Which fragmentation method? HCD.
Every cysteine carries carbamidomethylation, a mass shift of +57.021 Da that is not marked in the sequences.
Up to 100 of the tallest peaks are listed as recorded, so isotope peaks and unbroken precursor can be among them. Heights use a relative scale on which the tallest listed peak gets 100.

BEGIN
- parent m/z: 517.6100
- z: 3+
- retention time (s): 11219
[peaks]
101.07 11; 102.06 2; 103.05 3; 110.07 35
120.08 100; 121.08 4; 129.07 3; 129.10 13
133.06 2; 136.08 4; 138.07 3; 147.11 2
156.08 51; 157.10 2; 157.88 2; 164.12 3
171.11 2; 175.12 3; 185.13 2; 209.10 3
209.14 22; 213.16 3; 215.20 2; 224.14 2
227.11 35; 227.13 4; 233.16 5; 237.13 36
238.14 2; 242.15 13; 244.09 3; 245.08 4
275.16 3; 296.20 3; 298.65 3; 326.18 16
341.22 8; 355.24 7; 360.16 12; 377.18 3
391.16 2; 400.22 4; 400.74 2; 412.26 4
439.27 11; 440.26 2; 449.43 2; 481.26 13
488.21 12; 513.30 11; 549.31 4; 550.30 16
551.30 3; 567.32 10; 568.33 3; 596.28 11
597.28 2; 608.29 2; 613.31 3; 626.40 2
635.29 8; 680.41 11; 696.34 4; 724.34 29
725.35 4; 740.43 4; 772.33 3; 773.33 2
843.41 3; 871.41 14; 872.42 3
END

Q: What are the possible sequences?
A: HVPFDQFIQLVAH
Match confidence: confident, 99%

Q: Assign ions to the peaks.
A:
ion	m/z
imm. Q	101.07
imm. H	110.07
imm. F	120.08
imm. F isotope	121.08
y1-H2O+	138.07
y1+	156.08
int(VA)	171.11
y2-H2O+	209.10
a2+	209.14
int(LV)	213.16
y2+	227.11
b2+	237.13
b2+ isotope	238.14
int(IQ)	242.15
int(DQ)	244.09
b5++	298.65
y3+	326.18
int(QLV)	341.22
int(IQL)	355.24
int(PFD)	360.16
int(QLVA)	412.26
y4+	439.27
b4+	481.26
int(PFDQ)	488.21
y5-NH3+	550.30
y5-NH3+ isotope	551.30
y5+	567.32
y5+ isotope	568.33
b5+	596.28
b5+ isotope	597.28
int(PFDQF)	635.29
y6+	680.41
a6+	696.34
b6+	724.34
b6+ isotope	725.35
b7+	871.41
b7+ isotope	872.42